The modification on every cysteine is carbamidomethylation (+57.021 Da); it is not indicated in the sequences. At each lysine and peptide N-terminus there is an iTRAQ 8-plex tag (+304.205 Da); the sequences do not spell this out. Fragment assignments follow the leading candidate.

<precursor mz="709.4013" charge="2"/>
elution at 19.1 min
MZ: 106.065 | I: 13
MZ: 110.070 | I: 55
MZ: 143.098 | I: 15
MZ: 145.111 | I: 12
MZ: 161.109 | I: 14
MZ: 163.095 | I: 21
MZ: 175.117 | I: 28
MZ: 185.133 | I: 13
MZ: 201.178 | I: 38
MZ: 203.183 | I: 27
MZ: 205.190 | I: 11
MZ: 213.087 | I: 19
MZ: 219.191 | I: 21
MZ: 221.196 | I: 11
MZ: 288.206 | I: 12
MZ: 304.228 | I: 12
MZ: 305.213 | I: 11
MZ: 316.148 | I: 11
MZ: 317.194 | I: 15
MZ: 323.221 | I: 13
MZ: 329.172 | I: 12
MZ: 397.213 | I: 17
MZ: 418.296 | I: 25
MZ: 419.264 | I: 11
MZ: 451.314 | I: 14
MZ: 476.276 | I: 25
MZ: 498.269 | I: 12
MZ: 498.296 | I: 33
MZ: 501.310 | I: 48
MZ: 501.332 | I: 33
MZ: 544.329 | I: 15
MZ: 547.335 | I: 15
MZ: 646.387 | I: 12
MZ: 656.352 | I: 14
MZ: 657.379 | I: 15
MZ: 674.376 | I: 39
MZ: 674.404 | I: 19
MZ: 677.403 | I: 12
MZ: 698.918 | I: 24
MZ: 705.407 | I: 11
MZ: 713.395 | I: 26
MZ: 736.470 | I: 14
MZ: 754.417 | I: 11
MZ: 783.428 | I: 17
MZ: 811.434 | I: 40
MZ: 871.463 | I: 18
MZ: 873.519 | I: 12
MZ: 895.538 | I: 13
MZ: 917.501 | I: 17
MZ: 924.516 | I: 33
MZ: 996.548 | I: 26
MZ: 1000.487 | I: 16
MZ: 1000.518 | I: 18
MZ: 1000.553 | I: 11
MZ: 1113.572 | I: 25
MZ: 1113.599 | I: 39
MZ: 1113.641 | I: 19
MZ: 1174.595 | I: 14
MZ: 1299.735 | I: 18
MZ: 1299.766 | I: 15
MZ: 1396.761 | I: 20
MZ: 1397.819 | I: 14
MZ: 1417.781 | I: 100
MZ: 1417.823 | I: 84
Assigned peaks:
- 175.117: y1
- 288.206: y2
- 501.310: y5
- 713.395: y7
- 871.463: y9
- 1000.518: y10
- 418.296: b1
- 547.335: b2
- 705.407: b4
- 917.501: b6
- 305.213: whole tag
Peptide matches:
* LEGTPDVGGLR (likely)
* IEGTPDVGGLR (unlikely)
Leucine and isoleucine cannot be told apart here.
Neutral mass: 1416.788 Da

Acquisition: Source species: Arachis hypogaea. Sample conditions: run type: fraction series; material: shell; extract: high-pH reversed-phase peptide fraction; itraq channels: mixed treatment conditions. enzyme=trypsin. Instrument of acquisition: TripleTOF 5600.